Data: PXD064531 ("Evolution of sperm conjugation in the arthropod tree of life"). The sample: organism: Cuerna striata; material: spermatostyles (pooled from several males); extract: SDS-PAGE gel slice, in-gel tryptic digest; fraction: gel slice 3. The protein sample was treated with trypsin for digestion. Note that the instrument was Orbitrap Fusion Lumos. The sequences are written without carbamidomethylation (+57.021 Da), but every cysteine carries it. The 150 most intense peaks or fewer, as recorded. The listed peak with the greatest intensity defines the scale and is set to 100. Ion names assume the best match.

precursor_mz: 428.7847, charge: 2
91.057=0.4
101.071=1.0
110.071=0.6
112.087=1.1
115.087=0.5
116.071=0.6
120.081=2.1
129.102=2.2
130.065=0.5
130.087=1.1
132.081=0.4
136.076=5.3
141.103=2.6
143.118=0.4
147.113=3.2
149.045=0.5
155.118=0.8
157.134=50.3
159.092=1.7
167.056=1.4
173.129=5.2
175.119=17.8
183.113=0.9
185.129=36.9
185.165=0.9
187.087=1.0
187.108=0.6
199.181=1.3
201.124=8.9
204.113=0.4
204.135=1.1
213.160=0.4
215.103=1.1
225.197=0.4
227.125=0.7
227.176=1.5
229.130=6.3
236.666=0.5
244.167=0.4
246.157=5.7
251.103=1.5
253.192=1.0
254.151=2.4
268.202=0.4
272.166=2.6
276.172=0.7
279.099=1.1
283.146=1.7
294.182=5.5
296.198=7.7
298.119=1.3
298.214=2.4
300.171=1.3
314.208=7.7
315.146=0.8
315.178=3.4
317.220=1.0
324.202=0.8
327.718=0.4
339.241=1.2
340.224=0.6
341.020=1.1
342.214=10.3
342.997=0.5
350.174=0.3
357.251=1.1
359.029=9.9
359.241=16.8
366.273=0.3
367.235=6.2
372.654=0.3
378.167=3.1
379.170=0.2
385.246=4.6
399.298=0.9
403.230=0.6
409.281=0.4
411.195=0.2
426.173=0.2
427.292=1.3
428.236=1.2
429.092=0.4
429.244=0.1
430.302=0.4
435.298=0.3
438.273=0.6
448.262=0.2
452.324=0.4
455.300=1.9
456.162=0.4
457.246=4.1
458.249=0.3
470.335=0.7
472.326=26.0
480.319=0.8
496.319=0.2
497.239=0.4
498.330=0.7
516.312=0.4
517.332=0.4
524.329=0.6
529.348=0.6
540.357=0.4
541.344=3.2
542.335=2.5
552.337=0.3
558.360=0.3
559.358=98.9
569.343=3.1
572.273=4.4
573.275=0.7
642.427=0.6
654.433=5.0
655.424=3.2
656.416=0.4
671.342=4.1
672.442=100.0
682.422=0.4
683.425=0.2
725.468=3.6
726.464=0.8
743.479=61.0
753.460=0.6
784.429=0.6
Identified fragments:
112.087,imm. R-NH3
157.134,a_2
173.129,internal LS-CO
175.119,y_1
183.113,internal LS-H2O
185.129,b_2
199.181,internal IL-CO
201.124,internal LS
227.176,internal IL
229.130,y_2-NH3
236.666,y_4++
246.157,y_2
296.198,internal LSI-H2O
298.214,b_3
314.208,internal LSI
327.718,y_6-H2O++
342.214,y_3-NH3
357.251,a_4
359.241,y_3
367.235,b_4-H2O
385.246,b_4
427.292,internal LSIL
455.300,y_4-NH3
470.335,a_5
472.326,y_4
480.319,b_5-H2O
498.330,b_5
541.344,y_5-H2O
542.335,y_5-NH3
559.358,y_5
654.433,y_6-H2O
672.442,y_6
725.468,y_7-H2O
726.464,y_7-H2O 13C
743.479,y_7
What it could be:
1. LALSILAR (0.99)
Elemental formula: C39H73N11O10
Monoisotopic mass: 855.5542 Da
Probably mixed in: ALVDYFK (2+), giving y_1 147.113, y_2 294.182, y_3 457.246, y_4 572.273, y_5 671.342, y_6 784.429